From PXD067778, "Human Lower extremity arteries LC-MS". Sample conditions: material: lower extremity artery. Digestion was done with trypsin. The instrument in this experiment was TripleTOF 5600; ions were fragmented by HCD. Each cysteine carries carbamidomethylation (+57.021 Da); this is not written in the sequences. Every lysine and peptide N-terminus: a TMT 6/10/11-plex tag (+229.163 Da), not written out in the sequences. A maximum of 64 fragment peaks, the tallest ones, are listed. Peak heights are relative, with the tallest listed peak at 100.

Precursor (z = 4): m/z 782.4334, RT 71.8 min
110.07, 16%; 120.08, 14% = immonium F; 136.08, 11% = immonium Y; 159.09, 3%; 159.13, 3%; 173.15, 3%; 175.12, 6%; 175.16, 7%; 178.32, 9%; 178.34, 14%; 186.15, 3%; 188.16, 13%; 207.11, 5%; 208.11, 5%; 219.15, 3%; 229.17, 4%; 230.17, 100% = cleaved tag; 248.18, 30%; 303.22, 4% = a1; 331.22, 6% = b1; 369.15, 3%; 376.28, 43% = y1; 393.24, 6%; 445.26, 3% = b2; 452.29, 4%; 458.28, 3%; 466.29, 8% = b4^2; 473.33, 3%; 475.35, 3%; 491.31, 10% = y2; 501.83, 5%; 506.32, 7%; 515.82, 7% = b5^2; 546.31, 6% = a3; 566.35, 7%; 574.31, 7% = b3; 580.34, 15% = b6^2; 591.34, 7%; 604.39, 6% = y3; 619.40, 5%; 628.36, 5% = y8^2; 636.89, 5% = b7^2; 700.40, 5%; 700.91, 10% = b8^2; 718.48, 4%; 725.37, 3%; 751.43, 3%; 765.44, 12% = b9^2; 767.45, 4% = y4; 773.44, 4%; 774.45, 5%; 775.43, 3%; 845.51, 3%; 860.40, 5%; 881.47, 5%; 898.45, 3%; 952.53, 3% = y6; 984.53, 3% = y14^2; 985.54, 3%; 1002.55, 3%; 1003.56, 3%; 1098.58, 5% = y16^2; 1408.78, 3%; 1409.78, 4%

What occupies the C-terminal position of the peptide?
Lysine (K).

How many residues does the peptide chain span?
The peptide has 20 residues.

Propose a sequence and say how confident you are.
TNEKVELQELNDRFANYIDK (confidence 0.99)